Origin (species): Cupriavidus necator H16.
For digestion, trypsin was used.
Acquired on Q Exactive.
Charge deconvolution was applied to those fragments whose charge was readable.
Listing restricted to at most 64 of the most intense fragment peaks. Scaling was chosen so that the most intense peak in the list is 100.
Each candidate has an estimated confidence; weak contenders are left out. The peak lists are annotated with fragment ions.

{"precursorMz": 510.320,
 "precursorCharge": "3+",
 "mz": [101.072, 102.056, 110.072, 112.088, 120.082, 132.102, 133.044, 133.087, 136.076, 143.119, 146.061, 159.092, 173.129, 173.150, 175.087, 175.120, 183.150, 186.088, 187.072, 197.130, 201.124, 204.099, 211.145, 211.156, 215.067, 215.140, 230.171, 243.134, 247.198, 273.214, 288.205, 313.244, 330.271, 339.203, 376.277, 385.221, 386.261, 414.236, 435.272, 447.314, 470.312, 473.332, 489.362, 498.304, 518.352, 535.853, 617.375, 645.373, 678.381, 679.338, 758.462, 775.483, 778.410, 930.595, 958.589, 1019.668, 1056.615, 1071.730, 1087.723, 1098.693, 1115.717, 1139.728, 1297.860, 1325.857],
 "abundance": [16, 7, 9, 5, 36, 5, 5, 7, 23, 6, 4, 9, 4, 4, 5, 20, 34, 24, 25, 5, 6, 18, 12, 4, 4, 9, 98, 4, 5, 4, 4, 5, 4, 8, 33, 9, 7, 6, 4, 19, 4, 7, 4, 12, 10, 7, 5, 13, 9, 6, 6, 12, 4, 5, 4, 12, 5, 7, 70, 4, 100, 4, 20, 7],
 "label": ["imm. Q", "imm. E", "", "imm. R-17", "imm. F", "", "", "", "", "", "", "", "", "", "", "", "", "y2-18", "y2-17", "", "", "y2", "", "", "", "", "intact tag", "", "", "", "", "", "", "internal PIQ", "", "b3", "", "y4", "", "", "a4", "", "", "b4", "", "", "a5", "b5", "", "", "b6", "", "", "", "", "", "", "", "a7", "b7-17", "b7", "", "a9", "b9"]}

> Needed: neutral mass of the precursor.
Mass (neutral) 1527.938 Da, computed as (m/z − 1.00728) × 3.

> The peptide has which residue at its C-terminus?
G (glycine).

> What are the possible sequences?
RVEIFLK(+229.16)PIQG
ID confidence: very strong, 99%

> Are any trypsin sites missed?
The missed-cleavage count is 1, with no cut after R1.